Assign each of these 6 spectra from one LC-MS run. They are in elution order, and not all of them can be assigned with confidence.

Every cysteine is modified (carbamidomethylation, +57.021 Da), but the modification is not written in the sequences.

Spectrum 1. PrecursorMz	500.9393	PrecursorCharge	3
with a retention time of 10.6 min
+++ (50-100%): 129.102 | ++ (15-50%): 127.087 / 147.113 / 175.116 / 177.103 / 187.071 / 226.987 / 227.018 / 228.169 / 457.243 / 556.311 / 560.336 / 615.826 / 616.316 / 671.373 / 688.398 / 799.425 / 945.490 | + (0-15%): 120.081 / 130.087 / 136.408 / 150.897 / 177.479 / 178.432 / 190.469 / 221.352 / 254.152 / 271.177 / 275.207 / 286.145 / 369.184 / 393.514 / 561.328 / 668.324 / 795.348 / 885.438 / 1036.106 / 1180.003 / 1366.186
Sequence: [+43.0058]-VKDAVEQQGEVKK, high, 85%
Error: +1.1 ppm; Explained intensity: 61%; Cleavages seen: 7 of 12
Identified fragments: y1-H2O 129.10, y5 560.34, b4 457.24, y1 147.11, y8 945.49, y7-NH3 799.43, y6-NH3 671.37, b2-H2O^2+ 127.09, DA internal 187.07, y11^2+ 615.83, y6 688.40, VK internal 228.17, b5 556.31, b2 271.18, y1-NH3 130.09, b3-NH3 369.18, y2 275.21, b2-NH3 254.15, b6-NH3 668.32

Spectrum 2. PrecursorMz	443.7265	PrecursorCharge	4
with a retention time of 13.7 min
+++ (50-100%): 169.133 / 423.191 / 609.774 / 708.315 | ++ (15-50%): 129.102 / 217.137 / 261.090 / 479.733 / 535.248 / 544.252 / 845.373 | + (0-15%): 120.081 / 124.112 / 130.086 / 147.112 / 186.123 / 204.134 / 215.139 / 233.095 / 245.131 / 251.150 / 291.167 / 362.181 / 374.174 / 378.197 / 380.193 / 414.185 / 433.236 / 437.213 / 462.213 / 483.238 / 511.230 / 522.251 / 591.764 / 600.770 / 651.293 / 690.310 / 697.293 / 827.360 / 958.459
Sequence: no confident match

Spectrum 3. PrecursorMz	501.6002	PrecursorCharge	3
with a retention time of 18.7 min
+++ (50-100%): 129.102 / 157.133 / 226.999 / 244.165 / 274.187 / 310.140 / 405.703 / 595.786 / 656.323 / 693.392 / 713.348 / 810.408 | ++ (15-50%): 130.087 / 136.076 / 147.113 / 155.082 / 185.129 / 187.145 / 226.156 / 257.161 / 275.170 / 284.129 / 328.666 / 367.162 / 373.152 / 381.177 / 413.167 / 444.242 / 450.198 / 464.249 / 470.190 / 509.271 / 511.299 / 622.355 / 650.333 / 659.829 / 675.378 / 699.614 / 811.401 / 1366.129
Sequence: ALKPPDAPGPDEAPK, very high, 99%
Error: +0.7 ppm; Explained intensity: 72%; Cleavages seen: 9 of 14
Identified fragments: y1-H2O 129.10, y8^2+ 405.70, y7 713.35, y2 244.17, a2 157.13, y8 810.41, PPD internal 310.14, b7 693.39, y6 656.32, y12^2+ 595.79, y1 147.11, y6^2+ 328.67, PPDA internal 381.18, b10-NH3^2+ 464.25, y2-H2O 226.16, y13^2+ 659.83, y4 444.24, PG internal 155.08, b6 622.36, b2 185.13, PGPD internal 367.16, b7-H2O 675.38, y1-NH3 130.09, PDEA internal 413.17

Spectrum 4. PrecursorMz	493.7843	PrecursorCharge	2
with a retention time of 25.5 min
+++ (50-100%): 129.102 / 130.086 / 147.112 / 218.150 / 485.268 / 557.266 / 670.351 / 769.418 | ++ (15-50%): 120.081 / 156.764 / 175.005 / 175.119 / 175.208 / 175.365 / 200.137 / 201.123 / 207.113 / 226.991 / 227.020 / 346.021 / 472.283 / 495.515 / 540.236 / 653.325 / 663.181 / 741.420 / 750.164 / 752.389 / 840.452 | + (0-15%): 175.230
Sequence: [+43.0058]-RVEELVAK, high, 85%
Error: -1.6 ppm; Explained intensity: 72%; Cleavages seen: 4 of 7
Identified fragments: b5 670.35, y2 218.15, y1 147.11, y1-H2O 129.10, y1-NH3 130.09, b6 769.42, b4 557.27, prec-NH3^2+ 485.27, b7 840.45, b5-NH3 653.33, y2-H2O 200.14, b6-NH3 752.39, a6 741.42, y2-NH3 201.12, b4-NH3 540.24

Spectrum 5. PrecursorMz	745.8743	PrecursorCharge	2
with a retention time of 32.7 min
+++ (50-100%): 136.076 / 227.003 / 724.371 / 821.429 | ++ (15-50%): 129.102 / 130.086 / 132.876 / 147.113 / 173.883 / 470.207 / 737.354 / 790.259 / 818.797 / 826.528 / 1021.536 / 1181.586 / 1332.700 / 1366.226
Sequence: [+43.0058]-GPRPLEQVTCYK, very low, 25%
Identified fragments: Imm-Y 136.08, b7 821.43, y3 470.21, y1 147.11, y1-H2O 129.10, prec-NH3^2+ 737.35, b9 1021.54, b10 1181.59, y1-NH3 130.09

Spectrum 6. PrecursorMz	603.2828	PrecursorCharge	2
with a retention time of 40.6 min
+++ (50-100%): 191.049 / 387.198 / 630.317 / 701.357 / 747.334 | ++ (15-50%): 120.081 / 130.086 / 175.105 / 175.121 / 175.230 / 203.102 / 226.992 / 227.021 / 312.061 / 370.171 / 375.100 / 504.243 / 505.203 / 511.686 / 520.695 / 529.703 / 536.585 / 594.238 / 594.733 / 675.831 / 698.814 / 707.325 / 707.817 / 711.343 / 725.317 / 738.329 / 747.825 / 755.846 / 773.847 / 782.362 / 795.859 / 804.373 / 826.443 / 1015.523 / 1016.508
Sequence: [+43.0058]-M[+15.9949]SNLASGVPDR, high, 90%
Error: +0.3 ppm; Explained intensity: 33%; Cleavages seen: 5 of 10
Identified fragments: y7 701.36, b1 191.05, y3 387.20, y6 630.32, y10 1015.52, y1 175.12, b4 505.20, b3-NH3 375.10, y3-NH3 370.17

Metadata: The sample analysed here came from Homo sapiens. The study examines how POLD1 promotes bladder cancer by stabilizing MYC. Immunoprecipitation-mass spectrometry of Flag-POLD1 against Flag-Vector in 293T cells was used to find POLD1-interacting E3 ubiquitin ligases, identifying FBXW7. Experimental condition: strain: HEK 293T; material: cells; extract: anti-Flag immunoprecipitate. enzyme=trypsin. Instrument used: Orbitrap Exploris 480. Fragmentation used: HCD.